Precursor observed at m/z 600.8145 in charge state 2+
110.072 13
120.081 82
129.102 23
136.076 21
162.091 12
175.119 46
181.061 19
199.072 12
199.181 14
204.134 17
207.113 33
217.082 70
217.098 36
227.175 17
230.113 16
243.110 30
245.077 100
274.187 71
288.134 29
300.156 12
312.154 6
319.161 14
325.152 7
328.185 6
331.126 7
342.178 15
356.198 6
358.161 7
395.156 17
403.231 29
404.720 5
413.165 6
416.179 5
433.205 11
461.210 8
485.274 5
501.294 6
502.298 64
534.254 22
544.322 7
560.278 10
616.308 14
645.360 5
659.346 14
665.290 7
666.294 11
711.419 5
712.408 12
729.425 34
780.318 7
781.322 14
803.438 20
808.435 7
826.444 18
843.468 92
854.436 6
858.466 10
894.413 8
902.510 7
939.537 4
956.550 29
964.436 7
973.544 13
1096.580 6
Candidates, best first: {"DEINQVVEVR": "99%"}
Molecular formula: C50H85N15O19 | Explained intensity: 48% | Backbone bonds with an ion: 7 of 9 | Protein: Pregnancy zone protein (Pzp, Q61838) | Position in protein: 731-740 | Species: Mus musculus
Explained peaks:
110.072 13 unassigned
120.081 82 unassigned
129.102 23 unassigned
136.076 21 unassigned
162.091 12 unassigned
175.119 46 y1
181.061 19 unassigned
199.072 12 unassigned
199.181 14 unassigned
204.134 17 unassigned
207.113 33 unassigned
217.082 70 a2
217.098 36 unassigned
227.175 17 unassigned
230.113 16 unassigned
243.110 30 int(NQ)
245.077 100 b2
274.187 71 y2
288.134 29 unassigned
300.156 12 unassigned
312.154 6 unassigned
319.161 14 unassigned
325.152 7 unassigned
328.185 6 int(VVE)
331.126 7 unassigned
342.178 15 int(NQV)
356.198 6 unassigned
358.161 7 b3
395.156 17 unassigned
403.231 29 y3
404.720 5 unassigned
413.165 6 unassigned
416.179 5 unassigned
433.205 11 unassigned
461.210 8 unassigned
485.274 5 y4-NH3
501.294 6 unassigned
502.298 64 y4
534.254 22 unassigned
544.322 7 unassigned
560.278 10 unassigned
616.308 14 unassigned
645.360 5 unassigned
659.346 14 unassigned
665.290 7 unassigned
666.294 11 unassigned
711.419 5 y6-H2O
712.408 12 unassigned
729.425 34 y6
780.318 7 unassigned
781.322 14 unassigned
803.438 20 unassigned
808.435 7 unassigned
826.444 18 y7-NH3
843.468 92 y7
854.436 6 unassigned
858.466 10 unassigned
894.413 8 unassigned
902.510 7 unassigned
939.537 4 unassigned
956.550 29 y8
964.436 7 unassigned
973.544 13 unassigned
1096.580 6 unassigned

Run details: The biological source of the sample is Mus musculus. Experimental condition: material: small intestine-derived extracellular vesicles; treatment: high-fat diet; extract: ultracentrifugation and sucrose cushion EV pellet. The proteins underwent trypsin digestion. Recorded on Q Exactive HF.